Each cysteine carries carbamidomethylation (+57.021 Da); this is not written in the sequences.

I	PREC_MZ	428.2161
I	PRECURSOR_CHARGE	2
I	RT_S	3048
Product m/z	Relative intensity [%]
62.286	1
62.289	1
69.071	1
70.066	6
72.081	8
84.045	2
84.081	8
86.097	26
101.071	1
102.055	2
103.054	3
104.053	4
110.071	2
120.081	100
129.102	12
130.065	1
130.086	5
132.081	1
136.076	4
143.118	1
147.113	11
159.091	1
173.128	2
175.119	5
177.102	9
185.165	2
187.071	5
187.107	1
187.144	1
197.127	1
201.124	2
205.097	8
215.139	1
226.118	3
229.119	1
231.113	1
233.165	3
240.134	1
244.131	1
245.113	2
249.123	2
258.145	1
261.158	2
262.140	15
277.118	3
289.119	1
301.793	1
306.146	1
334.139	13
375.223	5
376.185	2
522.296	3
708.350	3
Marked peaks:
mz,ion
84.045,immonium E-H2O
84.081,immonium K-NH3
86.097,immonium L/I
102.055,immonium E
120.081,immonium F
129.102,y_1-H2O
130.086,y_1-NH3
147.113,y_1
177.102,a_2
187.071,int(GE)
201.124,int(ID-CO)
205.097,b_2
229.119,int(ID)
233.165,int(FI-CO)
244.131,y_2-H2O
245.113,y_2-NH3
249.123,int(EF-CO)
261.158,int(FI)
262.140,y_2
277.118,int(EF)
306.146,a_3
334.139,b_3
375.223,y_3
376.185,int(FID)
522.296,y_4
708.350,y_6
Candidates, best first:
#1 FGEFIDK (99%)
Elemental formula: C41H58N8O12
Precursor error: +0.3 ppm
Matched intensity: 80%
Species: Mus musculus
Peptide ends: one end was not made by the enzyme
Stretches of unproven order: none

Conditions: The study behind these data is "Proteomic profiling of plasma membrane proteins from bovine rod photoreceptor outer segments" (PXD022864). The study's record names Bos taurus and Mus musculus. Recorded for this sample: material: retina serial section; section number: 3. The proteins had been digested by trypsin. The peptide ions were fragmented by HCD; the mass spectrometer was Q Exactive HF.